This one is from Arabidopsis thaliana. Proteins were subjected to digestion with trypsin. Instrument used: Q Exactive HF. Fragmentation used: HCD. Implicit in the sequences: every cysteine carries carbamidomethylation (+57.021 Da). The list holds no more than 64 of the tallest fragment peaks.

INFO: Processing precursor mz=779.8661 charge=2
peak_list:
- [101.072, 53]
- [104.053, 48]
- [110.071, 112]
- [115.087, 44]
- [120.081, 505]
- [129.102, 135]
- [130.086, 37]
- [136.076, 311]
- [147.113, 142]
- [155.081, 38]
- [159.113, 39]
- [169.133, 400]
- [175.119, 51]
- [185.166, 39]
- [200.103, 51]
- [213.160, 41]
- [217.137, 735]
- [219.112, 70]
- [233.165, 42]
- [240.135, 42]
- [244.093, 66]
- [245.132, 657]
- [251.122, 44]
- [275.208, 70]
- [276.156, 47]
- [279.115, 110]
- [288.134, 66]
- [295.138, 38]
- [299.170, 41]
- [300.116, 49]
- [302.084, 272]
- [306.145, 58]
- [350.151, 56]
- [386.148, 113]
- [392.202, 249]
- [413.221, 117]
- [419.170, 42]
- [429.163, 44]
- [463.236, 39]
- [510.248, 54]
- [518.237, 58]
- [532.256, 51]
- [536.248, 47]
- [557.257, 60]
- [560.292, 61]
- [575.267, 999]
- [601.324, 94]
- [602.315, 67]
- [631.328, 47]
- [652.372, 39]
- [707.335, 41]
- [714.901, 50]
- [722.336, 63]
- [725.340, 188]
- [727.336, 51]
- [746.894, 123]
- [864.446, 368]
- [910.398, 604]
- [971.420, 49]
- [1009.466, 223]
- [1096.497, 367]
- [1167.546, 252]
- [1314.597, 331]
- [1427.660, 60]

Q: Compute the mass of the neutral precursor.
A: The calculation (m/z − 1.00728) × 2 returns 1557.718 Da.

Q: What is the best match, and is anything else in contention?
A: IMFASVMGFPSDEK (99%)

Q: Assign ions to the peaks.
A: 575.267 y_5; 217.137 a_2; 245.132 b_2; 910.398 y_8; 120.081 immonium F; 1096.497 y_10; 1314.597 y_12; 1167.546 y_11; 392.202 b_3; 1009.466 y_9; 147.113 y_1; 129.102 y_1-H2O; 279.115 MF internal; 219.112 FA internal; 288.134 FAS-H2O internal; 722.336 y_6; 557.257 y_5-H2O; 306.145 FAS internal; 350.151 MFA internal; 532.256 b_5-H2O; 300.116 PSD internal; 104.053 immonium M; 631.328 b_6-H2O; 276.156 y_2; 251.122 MF-CO internal; 429.163 PSDE internal; 463.236 b_4; 130.086 y_1-NH3

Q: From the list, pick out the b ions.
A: b2, b3 and b4.

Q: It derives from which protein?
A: Glutathione S-transferase F9 (GSTF9, O80852), residues 117 to 130.